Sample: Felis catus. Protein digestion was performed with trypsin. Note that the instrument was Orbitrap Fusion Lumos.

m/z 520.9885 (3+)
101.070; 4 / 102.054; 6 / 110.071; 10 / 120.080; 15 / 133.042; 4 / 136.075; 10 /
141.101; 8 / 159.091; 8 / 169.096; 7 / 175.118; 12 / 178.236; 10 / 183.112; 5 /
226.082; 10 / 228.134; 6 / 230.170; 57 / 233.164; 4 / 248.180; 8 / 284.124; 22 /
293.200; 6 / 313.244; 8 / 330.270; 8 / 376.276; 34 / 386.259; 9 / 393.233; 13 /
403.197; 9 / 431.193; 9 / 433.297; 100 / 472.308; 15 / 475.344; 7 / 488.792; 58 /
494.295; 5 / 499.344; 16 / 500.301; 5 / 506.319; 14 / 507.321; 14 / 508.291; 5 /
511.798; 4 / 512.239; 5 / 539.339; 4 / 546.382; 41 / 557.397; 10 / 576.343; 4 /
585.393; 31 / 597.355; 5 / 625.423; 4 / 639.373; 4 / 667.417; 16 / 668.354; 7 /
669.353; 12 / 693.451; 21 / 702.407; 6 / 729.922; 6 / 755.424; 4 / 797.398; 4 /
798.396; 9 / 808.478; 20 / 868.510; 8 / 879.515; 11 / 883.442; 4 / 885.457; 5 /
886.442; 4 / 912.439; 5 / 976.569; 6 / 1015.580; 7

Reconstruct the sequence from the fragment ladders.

The precursor has m/z 520.9885 and charge 3+, which gives a neutral mass of 1559.944 Da.

y series read C-terminus first; origin at water plus a proton (19.018):
y1 376.276: +357.258 = K(+229.16)
y2 433.297: +57.021 = G
y3 546.382: +113.085 = L/I
y4 693.451: +147.069 = F
y5 808.478: +115.027 = D
y6 879.515: +71.037 = A
y7 976.569: +97.054 = P
Remaining mass between the last y ion and MH+: 584.38 = residues left unassigned

In the b series, reading runs from the N-terminus and begins at a proton (1.007):
b2 228.134: +227.127 = a gap, perhaps A + R, or L/I + N, or Q + V
b3 585.393: +357.259 = K(+229.16)
b 868.510: +283.117 = a gap, perhaps P + W
b 1015.580: +147.070 = F
End of the b ladder to MH+ - H2O: 527.36 = residues left unassigned

That gives <227.127>K[TMT6plex]PADFLGK[TMT6plex]; these steps do not settle the rest. Leu and Ile weigh the same, so both are written L.

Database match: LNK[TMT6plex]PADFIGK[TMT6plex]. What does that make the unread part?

227.127: LN, 227.127 by calculation
Its calculated mass is 1559.944 Da, and the precursor gives 1559.944.

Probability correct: 0.99
Annotated peaks: 120.080 Imm-F, 141.101 internal PA-CO, 169.096 internal PA, 228.134 b2, 230.170 tag ion, 284.124 internal PAD, 293.200 b3(2+), 376.276 y1, 431.193 internal PADF, 433.297 y2, 472.308 internal NK[TMT6plex], 488.792 y7(2+), 508.291 b7(2+), 546.382 y3, 557.397 a3, 585.393 b3, 667.417 y8(2+), 693.451 y4, 808.478 y5, 868.510 b6, 879.515 y6, 976.569 y7, 1015.580 b7